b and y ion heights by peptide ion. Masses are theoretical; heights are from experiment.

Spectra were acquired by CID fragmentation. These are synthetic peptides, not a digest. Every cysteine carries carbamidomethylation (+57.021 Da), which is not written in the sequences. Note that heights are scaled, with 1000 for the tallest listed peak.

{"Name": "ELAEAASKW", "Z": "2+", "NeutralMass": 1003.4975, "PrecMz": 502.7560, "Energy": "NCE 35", "mz_values": [800.4149, 205.0972, 562.2984, 491.2613, 420.2242, 762.3781, 333.1921, 691.3409, 243.1339, 381.6927, 672.3199, 585.2878, 400.7111, 443.2137, 314.1711, 514.2507, 346.1741, 438.2347, 281.6528, 875.4622], "intensity_values": [1000, 920, 770, 730, 640, 330, 300, 250, 130, 130, 120, 110, 100, 100, 70, 60, 30, 30, 10, 10], "assignment": ["b(8)", "y(1)", "y(5)", "y(4)", "y(3)", "y(7)", "y(2)", "y(6)", "b(2)", "y(7) 2+", "b(7)", "b(6)", "b(8) 2+", "b(4)", "b(3)", "b(5)", "y(6) 2+", "y(8) 2+", "y(5) 2+", "y(8)"]}

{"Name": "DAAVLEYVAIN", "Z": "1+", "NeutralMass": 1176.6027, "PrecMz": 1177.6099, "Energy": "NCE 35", "mz_values": [1045.5564, 932.4724, 861.4352, 762.3668, 599.3035], "intensity_values": [1000, 590, 200, 60, 10], "assignment": ["b(10)", "b(9)", "b(8)", "b(7)", "b(6)"]}

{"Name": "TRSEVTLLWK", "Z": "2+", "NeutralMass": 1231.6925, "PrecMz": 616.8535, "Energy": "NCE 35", "mz_values": [900.5149, 1086.5942, 333.1921, 787.4308, 446.2762, 543.8007, 759.4763, 975.5510, 474.2307, 573.2991, 674.3468, 660.4079, 394.2191, 559.3602, 258.1561, 450.7611], "intensity_values": [1000, 360, 280, 280, 110, 80, 80, 70, 60, 50, 50, 40, 30, 30, 20, 20], "assignment": ["b(8)", "b(9)", "y(2)", "b(7)", "y(3)", "b(9) 2+", "y(6)", "y(8)", "b(4)", "b(5)", "b(6)", "y(5)", "b(7) 2+", "y(4)", "b(2)", "b(8) 2+"]}

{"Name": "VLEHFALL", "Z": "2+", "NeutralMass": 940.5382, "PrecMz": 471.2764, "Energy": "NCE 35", "mz_values": [810.4509, 697.3668, 405.7291, 245.1860, 729.3930, 463.2915, 213.1598, 349.1870, 479.2613, 600.3504, 626.3297, 842.4771], "intensity_values": [1000, 380, 360, 180, 160, 70, 50, 20, 20, 20, 20, 20], "assignment": ["b(7)", "b(6)", "b(7) 2+", "y(2)", "y(6)", "y(4)", "b(2)", "b(6) 2+", "b(4)", "y(5)", "b(5)", "y(7)"]}